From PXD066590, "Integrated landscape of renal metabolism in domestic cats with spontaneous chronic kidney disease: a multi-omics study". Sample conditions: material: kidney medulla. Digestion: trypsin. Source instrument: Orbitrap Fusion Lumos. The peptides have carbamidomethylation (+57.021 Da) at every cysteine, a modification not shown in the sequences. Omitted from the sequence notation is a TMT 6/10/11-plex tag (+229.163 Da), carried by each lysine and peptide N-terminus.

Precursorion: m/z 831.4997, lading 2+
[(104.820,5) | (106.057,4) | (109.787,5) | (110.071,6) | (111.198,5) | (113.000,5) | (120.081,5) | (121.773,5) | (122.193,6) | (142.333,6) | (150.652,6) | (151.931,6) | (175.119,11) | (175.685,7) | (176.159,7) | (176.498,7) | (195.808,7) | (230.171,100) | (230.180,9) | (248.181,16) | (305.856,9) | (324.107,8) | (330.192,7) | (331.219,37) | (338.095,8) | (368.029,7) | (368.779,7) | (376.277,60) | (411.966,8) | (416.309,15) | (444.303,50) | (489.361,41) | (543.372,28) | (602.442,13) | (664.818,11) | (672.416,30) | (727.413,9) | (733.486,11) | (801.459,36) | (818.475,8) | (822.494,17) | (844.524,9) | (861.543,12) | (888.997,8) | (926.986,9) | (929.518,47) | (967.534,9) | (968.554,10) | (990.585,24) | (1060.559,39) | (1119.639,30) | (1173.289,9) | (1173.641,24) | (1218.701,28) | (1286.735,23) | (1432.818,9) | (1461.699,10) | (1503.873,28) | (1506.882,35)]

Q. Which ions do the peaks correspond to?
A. 230.171: cleaved tag, 376.277: y1, 444.303: b2, 929.518: b6, 489.361: y2, 1060.559: b7, 331.219: b1, 801.459: b5, 672.416: b4, 1119.639: y7, 543.372: b3, 1218.701: y8, 1173.641: b8, 990.585: y6, 1286.735: b9, 822.494: precursor-H2O^2+, 416.309: a2, 602.442: y3, 861.543: y5, 733.486: y4, 844.524: y5-NH3

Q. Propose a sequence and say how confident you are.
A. {"TIVEEQMILK": "99%"}

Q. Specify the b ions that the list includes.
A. b1, b2, b3, b4, b5, b6, b7, b8 and b9.

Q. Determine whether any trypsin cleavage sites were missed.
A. None were missed.